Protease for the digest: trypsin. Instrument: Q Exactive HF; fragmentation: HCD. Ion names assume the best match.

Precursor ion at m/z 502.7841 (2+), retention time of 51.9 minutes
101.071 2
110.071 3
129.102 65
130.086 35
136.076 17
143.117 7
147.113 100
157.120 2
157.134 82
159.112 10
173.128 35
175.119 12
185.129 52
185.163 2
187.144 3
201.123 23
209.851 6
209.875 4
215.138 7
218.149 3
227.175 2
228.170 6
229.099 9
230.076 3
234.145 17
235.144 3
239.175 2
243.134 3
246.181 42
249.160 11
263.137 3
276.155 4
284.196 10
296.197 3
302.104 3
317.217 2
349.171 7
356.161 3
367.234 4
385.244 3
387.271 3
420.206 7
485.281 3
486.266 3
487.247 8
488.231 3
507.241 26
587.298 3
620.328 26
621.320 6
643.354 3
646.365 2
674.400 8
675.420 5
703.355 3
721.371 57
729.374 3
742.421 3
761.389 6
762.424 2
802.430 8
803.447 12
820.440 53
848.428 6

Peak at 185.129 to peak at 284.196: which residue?
The spacing of 99.067 matches valine (V), whose residue mass is 99.068.

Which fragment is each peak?
147.113 -> y1 +K, 234.145 -> y2 +S, 349.171 -> y3 +D, 420.206 -> y4 +A, 507.241 -> y5 +S, 620.328 -> y6 +L, 721.371 -> y7 +T, 820.440 -> y8 +V, 185.129 -> b2 +AI, 284.196 -> b3 +V, 385.244 -> b4 +T, 129.102 -> y1-H2O, 130.086 -> y1-NH3, 703.355 -> y7-H2O, 802.430 -> y8-H2O, 367.234 -> b4-H2O, 157.134 -> a2, 173.128 -> internal-VT-CO, 187.144 -> internal-TL-CO, 201.123 -> internal-VT, 215.138 -> internal-TL

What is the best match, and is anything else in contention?
AIVTLSADSK [99%]